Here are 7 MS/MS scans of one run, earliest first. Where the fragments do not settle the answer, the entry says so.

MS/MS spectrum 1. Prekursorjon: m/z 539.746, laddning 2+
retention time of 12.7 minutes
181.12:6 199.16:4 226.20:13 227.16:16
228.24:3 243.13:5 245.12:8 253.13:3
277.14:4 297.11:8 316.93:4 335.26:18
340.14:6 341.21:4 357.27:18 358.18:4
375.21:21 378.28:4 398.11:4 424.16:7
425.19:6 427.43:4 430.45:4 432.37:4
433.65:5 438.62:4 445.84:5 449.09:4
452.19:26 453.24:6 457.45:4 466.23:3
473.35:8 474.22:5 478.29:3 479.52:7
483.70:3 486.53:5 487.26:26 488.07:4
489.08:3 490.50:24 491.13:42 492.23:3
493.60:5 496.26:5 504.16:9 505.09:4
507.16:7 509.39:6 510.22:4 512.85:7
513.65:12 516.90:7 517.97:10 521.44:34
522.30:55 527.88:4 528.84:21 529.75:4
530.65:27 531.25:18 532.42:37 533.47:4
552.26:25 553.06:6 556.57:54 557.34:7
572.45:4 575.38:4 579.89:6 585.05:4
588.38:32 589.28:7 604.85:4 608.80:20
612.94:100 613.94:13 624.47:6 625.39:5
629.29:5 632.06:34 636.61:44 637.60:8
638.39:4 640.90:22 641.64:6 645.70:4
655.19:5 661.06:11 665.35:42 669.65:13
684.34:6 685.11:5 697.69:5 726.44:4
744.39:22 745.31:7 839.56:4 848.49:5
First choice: unassigned

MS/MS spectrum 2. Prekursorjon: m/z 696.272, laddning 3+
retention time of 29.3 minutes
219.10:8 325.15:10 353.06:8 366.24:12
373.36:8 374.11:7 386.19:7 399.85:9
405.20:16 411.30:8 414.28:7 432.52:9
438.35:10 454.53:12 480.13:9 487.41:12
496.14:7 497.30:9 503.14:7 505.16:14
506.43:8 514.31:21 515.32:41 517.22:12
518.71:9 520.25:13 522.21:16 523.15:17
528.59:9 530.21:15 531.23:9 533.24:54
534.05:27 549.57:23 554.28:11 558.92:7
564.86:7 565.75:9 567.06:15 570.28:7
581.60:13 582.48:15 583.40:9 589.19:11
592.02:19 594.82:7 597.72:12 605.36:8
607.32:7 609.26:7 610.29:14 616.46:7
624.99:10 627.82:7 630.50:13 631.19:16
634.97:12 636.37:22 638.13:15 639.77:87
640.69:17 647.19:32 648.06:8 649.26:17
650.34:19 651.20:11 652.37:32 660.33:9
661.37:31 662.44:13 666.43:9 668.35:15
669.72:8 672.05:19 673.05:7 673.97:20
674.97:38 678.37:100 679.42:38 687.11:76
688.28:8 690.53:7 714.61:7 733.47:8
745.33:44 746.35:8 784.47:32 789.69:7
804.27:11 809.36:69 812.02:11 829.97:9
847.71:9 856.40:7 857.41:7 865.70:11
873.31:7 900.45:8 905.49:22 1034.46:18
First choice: RN(deam)ETFC(cam)PM(ox)EC(cam)PQNSHY
How sure: 85%
Alternative assignments: anything else (15%)
Explained peaks: 405.20 = b6^2+, 503.14 = y4-NH3, 520.25 = y4, 592.02 = b9^2+, 639.77 = y10^2+, 649.26 = b5, 672.05 = b10^2+, 690.53 = precursor-H2O^3+, 745.33 = y6, 746.35 = y6 M+1, 784.47 = b12^2+, 809.36 = b6, 905.49 = y7, 1034.46 = y8

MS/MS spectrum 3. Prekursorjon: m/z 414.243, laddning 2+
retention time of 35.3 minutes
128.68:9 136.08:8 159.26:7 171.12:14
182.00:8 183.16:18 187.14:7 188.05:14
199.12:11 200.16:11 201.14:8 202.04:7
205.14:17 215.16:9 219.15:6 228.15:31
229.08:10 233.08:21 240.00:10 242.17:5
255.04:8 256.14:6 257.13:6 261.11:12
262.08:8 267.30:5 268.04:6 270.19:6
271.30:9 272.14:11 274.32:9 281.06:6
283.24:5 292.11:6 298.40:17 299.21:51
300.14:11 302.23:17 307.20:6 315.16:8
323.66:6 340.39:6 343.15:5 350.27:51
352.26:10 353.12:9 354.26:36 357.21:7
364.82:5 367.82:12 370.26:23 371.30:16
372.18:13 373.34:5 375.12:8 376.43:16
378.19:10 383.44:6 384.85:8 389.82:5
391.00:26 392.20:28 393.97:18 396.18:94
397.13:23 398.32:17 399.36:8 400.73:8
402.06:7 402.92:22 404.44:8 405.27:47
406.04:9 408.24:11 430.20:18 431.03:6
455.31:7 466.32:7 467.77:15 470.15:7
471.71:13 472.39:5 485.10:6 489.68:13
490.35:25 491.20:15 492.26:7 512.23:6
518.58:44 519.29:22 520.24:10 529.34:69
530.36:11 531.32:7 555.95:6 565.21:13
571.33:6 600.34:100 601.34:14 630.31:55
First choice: AGVAVKPW
How sure: 99%
Explained peaks: 187.14 = y1-H2O, 205.14 = y1, 228.15 = b3, 299.21 = b4, 302.23 = y2, 350.27 = y6^2+, 405.27 = precursor-H2O^2+, 430.20 = y3, 431.03 = y3 M+1, 529.34 = y4, 530.36 = y4 M+1, 600.34 = y5, 601.34 = y5 M+1

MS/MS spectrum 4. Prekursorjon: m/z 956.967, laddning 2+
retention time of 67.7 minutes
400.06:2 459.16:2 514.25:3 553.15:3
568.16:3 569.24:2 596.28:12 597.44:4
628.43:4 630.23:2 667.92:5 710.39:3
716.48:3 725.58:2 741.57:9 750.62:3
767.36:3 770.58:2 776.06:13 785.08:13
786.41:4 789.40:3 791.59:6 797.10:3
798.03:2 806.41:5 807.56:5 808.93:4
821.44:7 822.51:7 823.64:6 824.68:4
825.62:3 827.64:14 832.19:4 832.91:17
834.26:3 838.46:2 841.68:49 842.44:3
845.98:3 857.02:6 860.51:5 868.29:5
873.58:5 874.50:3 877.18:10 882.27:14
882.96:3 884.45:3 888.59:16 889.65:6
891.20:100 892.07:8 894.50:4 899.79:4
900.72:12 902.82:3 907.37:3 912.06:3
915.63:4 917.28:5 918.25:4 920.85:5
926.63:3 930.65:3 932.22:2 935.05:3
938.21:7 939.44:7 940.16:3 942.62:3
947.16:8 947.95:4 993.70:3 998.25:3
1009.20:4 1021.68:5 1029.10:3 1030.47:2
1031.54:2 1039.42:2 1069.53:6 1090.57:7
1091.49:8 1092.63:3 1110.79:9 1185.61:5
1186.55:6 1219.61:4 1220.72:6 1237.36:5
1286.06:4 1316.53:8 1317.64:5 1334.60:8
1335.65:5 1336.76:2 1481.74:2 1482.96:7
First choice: AQVC(cam)HPKPGDEDFSIVL as its M+1 isotope
How sure: 99%
Explained peaks: 459.16 = b4, 596.28 = b5, 597.44 = b5 M+1, 741.57 = b13^2+, 776.06 = b14-H2O^2+, 785.08 = b14^2+, 821.44 = b7, 822.51 = y7, 841.68 = b15^2+, 891.20 = b16^2+, 1090.57 = b10, 1091.49 = y10, 1092.63 = y10 M+1, 1316.53 = b12-H2O or y12, 1334.60 = b12, 1335.65 = b12 M+1, 1481.74 = b13

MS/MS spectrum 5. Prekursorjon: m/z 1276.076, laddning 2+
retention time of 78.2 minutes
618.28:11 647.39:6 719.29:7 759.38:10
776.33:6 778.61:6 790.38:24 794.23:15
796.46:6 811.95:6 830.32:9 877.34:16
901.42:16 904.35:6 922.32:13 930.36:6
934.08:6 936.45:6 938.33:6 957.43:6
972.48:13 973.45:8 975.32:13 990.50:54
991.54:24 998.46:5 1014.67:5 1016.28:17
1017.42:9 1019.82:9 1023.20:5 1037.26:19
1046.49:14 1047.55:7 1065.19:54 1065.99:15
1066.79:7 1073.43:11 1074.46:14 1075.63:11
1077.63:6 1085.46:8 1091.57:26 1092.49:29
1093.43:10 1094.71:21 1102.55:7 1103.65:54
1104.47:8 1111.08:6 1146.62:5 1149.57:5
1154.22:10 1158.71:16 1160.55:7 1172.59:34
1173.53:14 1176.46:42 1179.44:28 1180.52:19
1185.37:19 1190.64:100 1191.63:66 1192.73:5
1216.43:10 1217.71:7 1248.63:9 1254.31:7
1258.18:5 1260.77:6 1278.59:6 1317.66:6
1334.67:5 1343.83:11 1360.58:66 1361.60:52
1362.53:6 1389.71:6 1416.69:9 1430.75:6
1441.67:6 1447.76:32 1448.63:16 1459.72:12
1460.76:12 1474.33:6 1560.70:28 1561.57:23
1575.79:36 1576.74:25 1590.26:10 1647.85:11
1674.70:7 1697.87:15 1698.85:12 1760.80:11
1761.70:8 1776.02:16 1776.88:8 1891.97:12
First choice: SGSKSGNTASLTVSGLQ(deam)AEDEADYY
How sure: 70%
Alternative assignments: anything else (30%)
Explained peaks: 618.28 = b7, 719.29 = b8, 790.38 = b9, 877.34 = b10, 904.35 = y7, 957.43 = y8-H2O, 972.48 = b11-H2O, 975.32 = y8, 990.50 = b11, 991.54 = b11 M+1, 1046.49 = b22^2+, 1074.46 = b12-NH3, 1075.63 = b12-NH3 M+1, 1091.57 = b12, 1160.55 = y22^2+, 1172.59 = b13-H2O, 1173.53 = b13-H2O M+1, 1190.64 = b13, 1191.63 = b13 M+1, 1260.77 = b14-NH3, 1317.66 = b15-NH3, 1334.67 = b15, 1361.60 = y12, 1362.53 = y12 M+1, 1430.75 = b16-NH3, 1447.76 = b16, 1448.63 = b16 M+1, 1460.76 = y13, 1647.85 = b18, 1674.70 = y15, 1891.97 = b20

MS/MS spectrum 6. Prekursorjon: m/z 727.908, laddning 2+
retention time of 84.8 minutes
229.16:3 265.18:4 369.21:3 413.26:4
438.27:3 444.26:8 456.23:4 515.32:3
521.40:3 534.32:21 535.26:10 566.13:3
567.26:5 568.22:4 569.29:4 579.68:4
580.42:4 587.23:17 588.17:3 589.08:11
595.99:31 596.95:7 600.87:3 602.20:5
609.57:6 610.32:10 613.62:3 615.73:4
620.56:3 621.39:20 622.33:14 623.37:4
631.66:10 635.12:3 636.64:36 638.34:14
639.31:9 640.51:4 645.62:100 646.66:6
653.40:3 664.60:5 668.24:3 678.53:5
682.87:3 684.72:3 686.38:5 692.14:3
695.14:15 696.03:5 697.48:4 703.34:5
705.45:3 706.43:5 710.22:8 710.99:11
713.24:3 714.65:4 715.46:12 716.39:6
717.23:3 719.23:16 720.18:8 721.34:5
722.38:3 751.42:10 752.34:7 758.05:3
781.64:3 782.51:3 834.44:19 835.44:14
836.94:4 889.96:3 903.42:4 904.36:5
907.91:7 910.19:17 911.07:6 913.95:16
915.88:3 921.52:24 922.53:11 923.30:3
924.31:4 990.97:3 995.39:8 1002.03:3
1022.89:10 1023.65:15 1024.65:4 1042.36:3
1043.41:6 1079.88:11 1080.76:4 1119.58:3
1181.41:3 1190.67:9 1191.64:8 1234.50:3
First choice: GVVHGATVLSPTAVF
How sure: 99%
Explained peaks: 265.18 = y2, 521.40 = b6, 534.32 = y5, 535.26 = y5 M+1, 595.99 = b13^2+, 621.39 = y6, 636.64 = b14-H2O^2+, 645.62 = b14^2+, 703.34 = b8-H2O, 719.23 = precursor-H2O^2+, 834.44 = b9, 903.42 = b10-H2O, 921.52 = b10, 922.53 = b10 M+1, 1119.58 = b12, 1190.67 = b13, 1191.64 = b13 M+1

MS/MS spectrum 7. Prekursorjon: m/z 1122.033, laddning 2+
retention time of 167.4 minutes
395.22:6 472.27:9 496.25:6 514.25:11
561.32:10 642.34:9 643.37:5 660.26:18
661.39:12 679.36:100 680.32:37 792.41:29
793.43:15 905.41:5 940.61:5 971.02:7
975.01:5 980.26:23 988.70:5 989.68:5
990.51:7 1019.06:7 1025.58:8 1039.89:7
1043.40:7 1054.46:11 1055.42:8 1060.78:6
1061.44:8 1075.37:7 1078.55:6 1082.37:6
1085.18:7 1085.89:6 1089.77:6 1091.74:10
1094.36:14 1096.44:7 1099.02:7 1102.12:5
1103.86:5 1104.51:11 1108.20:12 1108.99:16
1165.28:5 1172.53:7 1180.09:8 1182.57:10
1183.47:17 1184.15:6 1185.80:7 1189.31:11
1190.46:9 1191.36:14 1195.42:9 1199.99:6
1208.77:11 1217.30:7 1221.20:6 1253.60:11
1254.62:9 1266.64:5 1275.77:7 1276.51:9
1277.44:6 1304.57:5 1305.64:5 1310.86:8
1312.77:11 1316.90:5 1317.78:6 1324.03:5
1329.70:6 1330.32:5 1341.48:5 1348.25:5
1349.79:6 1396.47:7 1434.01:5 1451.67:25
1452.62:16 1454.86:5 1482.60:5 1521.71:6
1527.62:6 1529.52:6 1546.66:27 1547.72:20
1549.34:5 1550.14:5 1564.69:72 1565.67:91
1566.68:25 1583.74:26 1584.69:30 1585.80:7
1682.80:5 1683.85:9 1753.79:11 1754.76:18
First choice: DTSSVAVGC(cam)LAQDFLPDSITF
How sure: 90%
Explained peaks: 472.27 = b5-H2O, 561.32 = b6, 642.34 = b7-H2O, 643.37 = b7-H2O M+1, 660.26 = b7, 679.36 = y6, 680.32 = y6 M+1, 792.41 = y7, 793.43 = y7 M+1, 990.51 = b10, 1043.40 = b11-H2O, 1054.46 = y9, 1055.42 = y9 M+1, 1061.44 = b11, 1172.53 = b12-NH3, 1182.57 = y10, 1253.60 = y11, 1254.62 = y11 M+1, 1304.57 = b13, 1305.64 = b13 M+1, 1451.67 = b14, 1452.62 = b14 M+1, 1546.66 = b15-H2O, 1564.69 = b15, 1565.67 = y14-H2O, 1583.74 = y14, 1584.69 = y14 M+1, 1682.80 = y15, 1753.79 = y16

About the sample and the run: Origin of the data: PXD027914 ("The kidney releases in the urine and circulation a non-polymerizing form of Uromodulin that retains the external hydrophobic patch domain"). Species sampled: Homo sapiens. Immunoprecipitation with anti-THP+EHP antibody; urea denaturation, TCEP reduction, chloroacetamide alkylation, PNGase F deglycosylation, trypsin/LysC or chymotrypsin digestion, C18 cleanup; Orbitrap Fusion Lumos (CID or EThcD) or Exploris 480 with FAIMS. Conditions of this sample: method: Orbitrap Fusion Lumos, chymotrypsin digest, CID. Enzymatic digestion was performed using chymotrypsin. Acquired with CID fragmentation. Fragments were measured at unit resolution, so match them within 0.5 m/z.